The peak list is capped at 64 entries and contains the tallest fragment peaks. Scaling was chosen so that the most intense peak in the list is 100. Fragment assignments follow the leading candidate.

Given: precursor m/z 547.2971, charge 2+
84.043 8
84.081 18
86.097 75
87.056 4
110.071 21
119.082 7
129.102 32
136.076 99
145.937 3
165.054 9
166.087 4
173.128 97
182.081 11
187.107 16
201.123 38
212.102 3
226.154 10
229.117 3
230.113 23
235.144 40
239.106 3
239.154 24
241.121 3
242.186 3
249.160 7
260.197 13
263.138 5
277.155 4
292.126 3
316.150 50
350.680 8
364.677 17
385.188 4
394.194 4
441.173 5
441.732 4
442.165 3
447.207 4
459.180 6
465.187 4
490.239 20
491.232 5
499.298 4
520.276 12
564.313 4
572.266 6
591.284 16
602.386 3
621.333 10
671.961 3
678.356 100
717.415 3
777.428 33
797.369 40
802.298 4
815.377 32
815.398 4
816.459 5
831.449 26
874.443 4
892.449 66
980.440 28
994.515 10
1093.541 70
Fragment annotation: y2 = 260.197, y5 = 602.386, y6 = 717.415, y7 = 831.449, y8 = 994.515, b2 = 263.138, y2-H2O = 242.186, a2 = 235.144, internal NDTQ = 459.180, Imm-Q-NH3 = 84.043, Imm-K-NH3 = 84.081, Imm-L/I = 86.097, Imm-N = 87.056, Imm-Y = 136.076
Putative peptide: VYNDTQIKL (prob. 98%)
Mods: none; Chemical formula: C49H80N12O16; Calculated monoisotopic mass: 1092.5815 Da; Explained intensity: 26%; From protein: Cell division control protein 45 homolog (CDC45, O75419); Position in protein: 109-117; Taxon: Homo sapiens; Precursor neutral mass: 1092.580 Da; Residues the ladder does not order: T5-I7, K8-L9

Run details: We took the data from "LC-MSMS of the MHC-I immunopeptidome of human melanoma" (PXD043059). The material is from Homo sapiens. Conditions of this sample: extract: MHC class I immunoprecipitated peptides. Protease digestion: not performed. Instrument | orbitrap.